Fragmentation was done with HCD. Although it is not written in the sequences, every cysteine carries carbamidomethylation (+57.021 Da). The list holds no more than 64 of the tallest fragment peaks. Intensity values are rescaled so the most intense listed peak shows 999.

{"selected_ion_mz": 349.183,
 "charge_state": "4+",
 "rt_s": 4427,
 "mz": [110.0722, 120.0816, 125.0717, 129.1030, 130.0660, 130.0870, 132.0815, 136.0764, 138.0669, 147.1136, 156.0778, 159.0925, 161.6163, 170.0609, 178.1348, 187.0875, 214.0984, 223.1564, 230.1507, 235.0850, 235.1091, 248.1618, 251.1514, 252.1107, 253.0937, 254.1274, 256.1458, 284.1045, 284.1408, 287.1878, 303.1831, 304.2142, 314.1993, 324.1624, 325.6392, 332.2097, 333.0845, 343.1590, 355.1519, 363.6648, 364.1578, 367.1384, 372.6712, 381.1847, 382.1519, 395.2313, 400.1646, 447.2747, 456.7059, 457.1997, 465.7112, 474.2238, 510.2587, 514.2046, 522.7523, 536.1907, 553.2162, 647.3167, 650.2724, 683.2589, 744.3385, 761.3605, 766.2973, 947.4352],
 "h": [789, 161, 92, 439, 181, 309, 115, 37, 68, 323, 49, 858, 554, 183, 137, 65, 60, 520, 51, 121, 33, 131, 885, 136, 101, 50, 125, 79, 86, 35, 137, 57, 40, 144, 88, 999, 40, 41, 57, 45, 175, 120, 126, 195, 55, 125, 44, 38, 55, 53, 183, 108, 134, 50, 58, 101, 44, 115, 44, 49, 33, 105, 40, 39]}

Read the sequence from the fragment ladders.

The precursor is at m/z 349.183, its charge is 4+, and its neutral mass is 1392.703 Da.

y series read C-terminus first; origin at water plus a proton (19.018):
y1 147.1136: +128.0958 = K
y2 248.1618: +101.0482 = T
y3 395.2313: +147.0695 = F
y4 510.2587: +115.0274 = D
y5 647.3167: +137.0580 = H
y6 761.3605: +114.0438 = N
y7 947.4352: +186.0747 = W
From the last y ion up to MH+: 446.27 = a stretch that the mass alone does not identify

b ladder (N-terminus first), start = proton (1.007):
b2 251.1514: +250.1441 = a gap (could be H + L/I, in either order)
b4 447.2747: +196.1233 = a gap (could be P + V, in either order)

Combined: [250.1441][196.1233]WNHDFTK. These steps give only the mass of each gap.

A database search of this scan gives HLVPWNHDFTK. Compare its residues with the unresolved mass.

250.1441: HL, 250.143 by calculation
196.1233: VP, 196.121 by calculation
The whole peptide comes to 1392.694 Da, against 1392.703 measured.

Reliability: 99%
Assigned peaks:
332.2097: b(3)-H2O
251.1514: b(2)
159.0925: imm(W)
110.0722: imm(H)
223.1564: a(2)
129.1030: y(1)-H2O
147.1136: y(1)
130.0870: y(1)-NH3
381.1847: y(6)(2+)
465.7112: y(7)-NH3(2+)
120.0816: imm(F)
324.1624: y(5)(2+)
252.1107: NH internal
510.2587: y(4)
248.1618: y(2)
372.6712: y(6)-NH3(2+)
256.1458: PW-CO internal
395.2313: y(3)
367.1384: NHD internal
647.3167: y(5)
474.2238: y(7)(2+)
761.3605: y(6)
253.0937: HD internal
284.1408: PW internal
522.7523: y(8)(2+)
230.1507: y(2)-H2O
514.2046: NHDF internal
553.2162: WNHD internal
400.1646: HDF internal
650.2724: PWNHD internal
947.4352: y(7)
447.2747: b(4)
744.3385: y(6)-NH3